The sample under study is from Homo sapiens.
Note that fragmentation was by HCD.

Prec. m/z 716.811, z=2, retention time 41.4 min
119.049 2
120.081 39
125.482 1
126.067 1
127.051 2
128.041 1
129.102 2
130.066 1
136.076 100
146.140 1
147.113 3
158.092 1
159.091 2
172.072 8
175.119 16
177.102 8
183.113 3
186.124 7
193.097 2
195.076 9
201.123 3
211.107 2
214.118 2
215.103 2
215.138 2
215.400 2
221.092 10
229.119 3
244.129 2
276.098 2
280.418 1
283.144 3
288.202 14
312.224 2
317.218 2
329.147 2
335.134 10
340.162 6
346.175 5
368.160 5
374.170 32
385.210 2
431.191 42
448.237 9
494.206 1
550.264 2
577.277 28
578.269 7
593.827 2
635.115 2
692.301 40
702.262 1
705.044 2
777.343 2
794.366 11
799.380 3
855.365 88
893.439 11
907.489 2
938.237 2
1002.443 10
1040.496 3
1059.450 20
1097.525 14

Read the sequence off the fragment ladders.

Precursor record: m/z 716.811 | charge 2+ | neutral mass 1431.607 Da.

The y ladder begins at 19.018 (water plus a proton) and is read from the C-terminus:
y1 175.119: +156.101 = R
y2 288.202: +113.083 = L/I
y3 448.237: +160.035 = C(+57.02)
y4 577.277: +129.040 = E
y5 692.301: +115.024 = D
y6 855.365: +163.064 = Y
y7 1002.443: +147.078 = F
y8 1059.450: +57.007 = G
The gap from the last y ion to the whole peptide (MH+) is 373.16, which corresponds to an unresolved gap

In the b series, reading runs from the N-terminus and begins at a proton (1.007):
b? 211.107: +210.100 = an unresolved gap
b? 374.170: +163.063 = Y
b? 431.191: +57.021 = G

What the steps support is <210.100>YGFYDEC(cam)LR; they leave the rest open. L = Leu or Ile.

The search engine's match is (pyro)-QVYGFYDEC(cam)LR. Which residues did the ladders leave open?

(pyro)-QV weighs 210.100, for the gap of 210.100.
The peptide's calculated mass is 1431.613 Da.

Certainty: 99%
Assigned peaks:
  136.076 immonium Y
  855.365 y6
  431.191 b4
  692.301 y5
  120.081 immonium F
  374.170 b3
  577.277 y4
  1059.450 y8
  175.119 y1
  288.202 y2
  1002.443 y7
  221.092 internal YG
  448.237 y3
  346.175 a3
  368.160 internal YGF
  183.113 a2
  211.107 b2
  193.097 b2-H2O
  158.092 y1-NH3